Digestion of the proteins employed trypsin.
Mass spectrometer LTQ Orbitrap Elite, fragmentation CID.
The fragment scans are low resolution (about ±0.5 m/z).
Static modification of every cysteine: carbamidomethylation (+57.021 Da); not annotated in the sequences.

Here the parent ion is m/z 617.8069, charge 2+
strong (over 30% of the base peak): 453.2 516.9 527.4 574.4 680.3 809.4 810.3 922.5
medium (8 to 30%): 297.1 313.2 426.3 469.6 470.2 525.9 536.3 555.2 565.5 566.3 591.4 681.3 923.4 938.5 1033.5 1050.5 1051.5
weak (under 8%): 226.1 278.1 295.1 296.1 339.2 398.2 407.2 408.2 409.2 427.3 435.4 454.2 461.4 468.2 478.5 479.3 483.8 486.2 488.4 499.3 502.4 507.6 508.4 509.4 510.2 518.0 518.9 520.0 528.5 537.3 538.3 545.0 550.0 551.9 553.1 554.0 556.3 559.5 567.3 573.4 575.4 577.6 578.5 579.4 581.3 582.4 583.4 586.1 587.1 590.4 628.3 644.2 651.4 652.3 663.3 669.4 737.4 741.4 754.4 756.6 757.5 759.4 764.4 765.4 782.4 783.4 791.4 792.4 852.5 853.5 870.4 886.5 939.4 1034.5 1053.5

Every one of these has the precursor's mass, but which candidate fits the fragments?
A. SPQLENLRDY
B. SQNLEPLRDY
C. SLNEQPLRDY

A: SPQLENLRDY.

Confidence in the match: 0.99
Annotation: b3-H2O at 295.1, y2 at 297.1, b3 at 313.2, a4 at 398.2, b4-H2O at 408.2, b4 at 426.3, b4 isotope at 427.3, y3 at 453.2, y3 isotope at 454.2, y8-H2O++ at 516.9, y8++ at 525.9, b9++ at 527.4, b5 at 555.2, b5 isotope at 556.3, y9-H2O++ at 565.5, y4 at 566.3, y4 isotope at 567.3, y9++ at 574.4, b6-NH3 at 652.3, y5-NH3 at 663.3, b6 at 669.4, y5 at 680.3, y5 isotope at 681.3, b7-H2O at 764.4, b7-NH3 at 765.4, b7 at 782.4, b7 isotope at 783.4, y6-H2O at 791.4, y6 at 809.4, y6 isotope at 810.3, y7 at 922.5, y7 isotope at 923.4, b8 at 938.5, b8 isotope at 939.4, y8-NH3 at 1033.5, y8-NH3 isotope at 1034.5, y8 at 1050.5, y8 isotope at 1051.5, b9 at 1053.5